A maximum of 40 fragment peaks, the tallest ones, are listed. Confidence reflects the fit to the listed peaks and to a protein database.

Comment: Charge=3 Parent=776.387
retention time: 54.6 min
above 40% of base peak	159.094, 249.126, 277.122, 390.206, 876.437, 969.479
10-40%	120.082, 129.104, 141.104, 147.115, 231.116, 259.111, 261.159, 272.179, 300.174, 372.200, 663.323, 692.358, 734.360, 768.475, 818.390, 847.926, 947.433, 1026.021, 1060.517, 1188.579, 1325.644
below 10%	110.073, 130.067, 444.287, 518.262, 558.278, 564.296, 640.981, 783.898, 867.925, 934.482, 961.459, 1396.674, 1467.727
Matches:
  EFLWGGAVAAHQLEGGWQEGGK | near certain, 99%
Mods: none
Theoretical neutral mass: 2326.1131 Da
Intensity explained: 87%
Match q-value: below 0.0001
Observed mass: 2326.139 Da
Order not shown by the fragments: E1-F2, G6-V8, G16-W17
Labelled peaks: immonium H = 110.073; immonium F = 120.082; y1-H2O = 129.104; y1 = 147.115; immonium W = 159.094; a2 = 249.126; b2-H2O = 259.111; y3 = 261.159; int(LW-CO) = 272.179; b2 = 277.122; int(LW) = 300.174; b3-H2O = 372.200; b3 = 390.206; y5 = 518.262; b4-H2O = 558.278; y12(2+) = 663.323; y14(2+) = 734.360; b15(2+) = 783.898; y8 = 818.390; y17(2+) = 847.926; y18-NH3(2+) = 867.925; y18(2+) = 876.437; y9 = 947.433; b18(2+) = 969.479; y20(2+) = 1026.021; y10 = 1060.517; y11 = 1188.579; y12 = 1325.644; y13 = 1396.674; y14 = 1467.727

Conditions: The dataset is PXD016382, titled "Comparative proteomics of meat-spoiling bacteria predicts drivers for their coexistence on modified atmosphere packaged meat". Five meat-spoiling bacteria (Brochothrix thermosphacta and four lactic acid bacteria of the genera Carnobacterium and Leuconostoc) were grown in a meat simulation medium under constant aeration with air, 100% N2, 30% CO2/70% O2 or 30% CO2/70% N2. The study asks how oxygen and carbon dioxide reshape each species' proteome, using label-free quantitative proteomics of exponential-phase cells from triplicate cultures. The sample: material: bacterial cells; medium: meat simulation medium; time: exponential growth phase. Peptides were generated by digestion with trypsin. Peptides were fragmented with HCD and the spectra were recorded on Q Exactive HF-X.